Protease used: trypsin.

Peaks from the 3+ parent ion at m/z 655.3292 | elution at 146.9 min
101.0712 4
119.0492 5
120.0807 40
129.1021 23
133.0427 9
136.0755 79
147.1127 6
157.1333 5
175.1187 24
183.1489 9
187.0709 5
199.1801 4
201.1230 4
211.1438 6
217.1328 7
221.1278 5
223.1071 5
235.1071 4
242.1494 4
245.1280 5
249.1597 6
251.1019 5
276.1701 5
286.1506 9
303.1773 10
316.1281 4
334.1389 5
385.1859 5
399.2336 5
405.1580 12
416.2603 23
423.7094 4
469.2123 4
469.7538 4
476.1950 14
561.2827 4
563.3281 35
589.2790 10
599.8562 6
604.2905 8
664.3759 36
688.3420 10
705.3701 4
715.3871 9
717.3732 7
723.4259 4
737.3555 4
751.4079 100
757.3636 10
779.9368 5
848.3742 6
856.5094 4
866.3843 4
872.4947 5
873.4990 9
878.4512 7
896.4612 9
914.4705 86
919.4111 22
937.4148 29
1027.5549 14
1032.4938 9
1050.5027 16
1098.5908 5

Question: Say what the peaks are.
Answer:
mz,ion
101.0712,imm(Q)
120.0807,imm(F)
133.0427,imm(C(cam))
136.0755,imm(Y)
175.1187,y(1)+
187.0709,b(2)+
217.1328,internal PF-CO
223.1071,b(4)-NH3++
242.1494,internal LQ
245.1280,internal PF
251.1019,internal YS
276.1701,internal FK
286.1506,y(2)-NH3+
303.1773,y(2)+
316.1281,b(3)-H2O+
334.1389,b(3)+
399.2336,y(3)-NH3+
405.1580,internal PFC[Carbamidomethyl]
416.2603,y(3)+
469.2123,b(8)++
476.1950,internal PFC[Carbamidomethyl]A
563.3281,y(4)+
589.2790,internal PFC[Carbamidomethyl]AL
664.3759,y(5)+
688.3420,b(6)-H2O+
751.4079,y(6)+
848.3742,b(7)-H2O+
866.3843,b(7)+
896.4612,y(7)-H2O+
914.4705,y(7)+
919.4111,b(8)-H2O+
937.4148,b(8)+
1027.5549,y(8)+
1032.4938,b(9)-H2O+
1050.5027,b(9)+
1098.5908,y(9)+

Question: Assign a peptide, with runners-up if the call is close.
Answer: EGFKPFC[Carbamidomethyl]ALYSTFLQR
Confidence: 99%

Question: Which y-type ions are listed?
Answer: y1, y2, y3, y4, y5, y6, y7, y8 and y9.

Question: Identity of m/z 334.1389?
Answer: The ion at m/z 334.1389 is b(3)+, corresponding to the first 3 residues (EGF), charge 1+.

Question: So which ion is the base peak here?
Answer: Ion y(6)+ is the peak at m/z 751.4079: the last 6 residues (STFLQR), charge 1+.

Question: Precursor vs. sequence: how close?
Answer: Error -0.2 ppm vs. calculated m/z 655.3293.